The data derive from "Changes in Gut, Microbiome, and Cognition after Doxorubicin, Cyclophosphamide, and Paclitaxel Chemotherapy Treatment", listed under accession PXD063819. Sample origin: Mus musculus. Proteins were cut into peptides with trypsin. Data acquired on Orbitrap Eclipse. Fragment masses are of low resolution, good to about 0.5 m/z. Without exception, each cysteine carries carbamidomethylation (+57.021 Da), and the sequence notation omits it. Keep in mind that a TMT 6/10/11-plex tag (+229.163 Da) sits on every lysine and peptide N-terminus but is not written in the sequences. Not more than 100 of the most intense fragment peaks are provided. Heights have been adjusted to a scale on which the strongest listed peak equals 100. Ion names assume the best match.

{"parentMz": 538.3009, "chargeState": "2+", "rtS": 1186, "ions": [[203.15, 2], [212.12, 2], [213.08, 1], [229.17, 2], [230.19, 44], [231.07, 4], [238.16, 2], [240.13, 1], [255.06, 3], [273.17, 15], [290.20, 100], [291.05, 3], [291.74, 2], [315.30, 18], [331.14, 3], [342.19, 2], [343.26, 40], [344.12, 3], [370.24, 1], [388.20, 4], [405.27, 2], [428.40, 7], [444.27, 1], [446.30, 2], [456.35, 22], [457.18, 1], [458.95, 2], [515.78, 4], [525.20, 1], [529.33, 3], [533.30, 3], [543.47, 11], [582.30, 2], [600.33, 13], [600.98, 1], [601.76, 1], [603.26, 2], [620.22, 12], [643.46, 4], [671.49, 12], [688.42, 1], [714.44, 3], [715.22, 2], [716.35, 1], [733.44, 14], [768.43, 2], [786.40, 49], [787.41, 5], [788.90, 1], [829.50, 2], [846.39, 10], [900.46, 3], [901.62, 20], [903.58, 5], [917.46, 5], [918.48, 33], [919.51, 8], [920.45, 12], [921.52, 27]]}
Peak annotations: 273.17 y2-NH3 | 290.20 y2 | 315.30 a1 | 343.26 b1 | 428.40 a2 | 456.35 b2 | 457.18 b2 13C | 529.33 p-H2O++ | 533.30 y4 | 543.47 b3 | 603.26 y5-NH3 | 620.22 y5 | 733.44 y6 | 786.40 b5 | 787.41 b5 13C | 901.62 b6
Suggested sequence: LLSNEDR
Assignment confidence: fair, 70%
Close rivals: ILSNEDR (speculative, 25%)
The I/L forms fit the peaks equally well.
Precursor neutral mass: 1074.587 Da